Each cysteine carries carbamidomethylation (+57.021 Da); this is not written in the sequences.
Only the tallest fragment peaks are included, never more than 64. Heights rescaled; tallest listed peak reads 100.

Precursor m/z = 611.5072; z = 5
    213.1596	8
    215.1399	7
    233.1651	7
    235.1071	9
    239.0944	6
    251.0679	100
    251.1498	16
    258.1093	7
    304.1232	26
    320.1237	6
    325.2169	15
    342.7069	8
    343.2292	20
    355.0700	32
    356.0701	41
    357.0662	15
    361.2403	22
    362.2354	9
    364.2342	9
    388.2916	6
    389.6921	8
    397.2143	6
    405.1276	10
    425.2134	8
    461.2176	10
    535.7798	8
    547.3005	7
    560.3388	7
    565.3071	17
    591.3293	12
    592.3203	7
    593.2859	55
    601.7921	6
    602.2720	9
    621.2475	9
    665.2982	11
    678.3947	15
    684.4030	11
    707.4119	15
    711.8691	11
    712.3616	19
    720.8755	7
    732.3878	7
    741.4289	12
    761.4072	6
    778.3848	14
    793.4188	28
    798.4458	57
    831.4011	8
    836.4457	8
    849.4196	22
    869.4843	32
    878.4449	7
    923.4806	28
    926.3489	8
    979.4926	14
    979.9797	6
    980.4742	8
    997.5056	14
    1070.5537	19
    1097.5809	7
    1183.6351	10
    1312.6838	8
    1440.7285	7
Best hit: LHISNLDFGVSDSDIQELFSEFGDLKK
Assignment confidence: confident
Theoretical neutral mass: 3052.5029 Da
Precursor error: -1.1 ppm
Intensity explained: 31%
Cleavages seen: 16 of 26
Measured neutral mass: 3052.500 Da
Ion assignments:
388.29	y3 +LKK
560.34	y5 +GD
707.41	y6 +F
836.45	y7 +E
923.48	y8 +S
1070.55	y9 +F
535.78	y9++
1183.64	y10 +L
1312.68	y11 +E
1440.73	y12 +Q
720.88	y12++
878.44	y15++ +SDI
251.15	b2 +LH
364.23	b3 +I
565.31	b5 +SN
678.39	b6 +L
793.42	b7 +D
397.21	b7++
997.51	b9 +FG
711.87	y12-H2O++
712.36	y12-NH3++
547.30	b5-H2O
980.47	b9-NH3
320.12	int. DFG
405.13	int. SDSD

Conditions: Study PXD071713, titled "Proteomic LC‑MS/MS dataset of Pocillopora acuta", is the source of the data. The biological material was derived from Pocillopora acuta. Conditions of this sample: material: whole larvae (pool of 10); time: stage 4 settler. Proteolytic enzyme: trypsin. MS/MS on Q Exactive HF, fragmentation by HCD.